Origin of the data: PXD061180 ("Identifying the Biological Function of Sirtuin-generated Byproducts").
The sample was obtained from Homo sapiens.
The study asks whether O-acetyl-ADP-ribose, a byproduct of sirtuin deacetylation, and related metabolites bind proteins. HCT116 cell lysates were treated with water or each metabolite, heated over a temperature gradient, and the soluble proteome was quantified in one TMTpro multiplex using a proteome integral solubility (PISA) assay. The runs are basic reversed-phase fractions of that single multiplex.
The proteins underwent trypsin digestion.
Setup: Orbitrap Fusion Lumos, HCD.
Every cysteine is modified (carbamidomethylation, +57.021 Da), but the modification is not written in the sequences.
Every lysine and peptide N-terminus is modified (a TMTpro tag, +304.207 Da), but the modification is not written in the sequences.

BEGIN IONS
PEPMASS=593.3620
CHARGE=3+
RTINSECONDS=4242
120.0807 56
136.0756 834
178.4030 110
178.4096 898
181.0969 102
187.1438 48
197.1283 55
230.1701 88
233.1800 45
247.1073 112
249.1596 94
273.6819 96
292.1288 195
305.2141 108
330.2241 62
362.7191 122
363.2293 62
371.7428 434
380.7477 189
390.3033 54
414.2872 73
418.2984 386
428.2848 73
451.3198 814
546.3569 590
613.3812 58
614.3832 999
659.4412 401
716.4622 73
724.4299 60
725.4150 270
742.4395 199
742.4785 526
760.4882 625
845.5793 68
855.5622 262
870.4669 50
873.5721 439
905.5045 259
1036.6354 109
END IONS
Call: LQLTLYQYK [secure]
Mods: only the fixed ones
Precursor mass error: +0.4 ppm
Share of listed intensity explained: 71%
Bond coverage: 8 of 8
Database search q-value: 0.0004
Protein: Prostaglandin E synthase 2 (PTGES2, Q9H7Z7)
Location: 100-108
Protein's organism: Homo sapiens
Marked peaks: imm. Y (136.0756) | int(YQ) (292.1288) | tag ion (305.2141) | a1 (390.3033) | b1 (418.2984) | y1 (451.3198) | b2 (546.3569) | y2 (614.3832) | b3 (659.4412) | y3-H2O (724.4299) | y3-NH3 (725.4150) | y3 (742.4395) | b4-H2O (742.4785) | b4 (760.4882) | a5 (845.5793) | b5-H2O (855.5622) | b5 (873.5721) | y4 (905.5045) | b6 (1036.6354)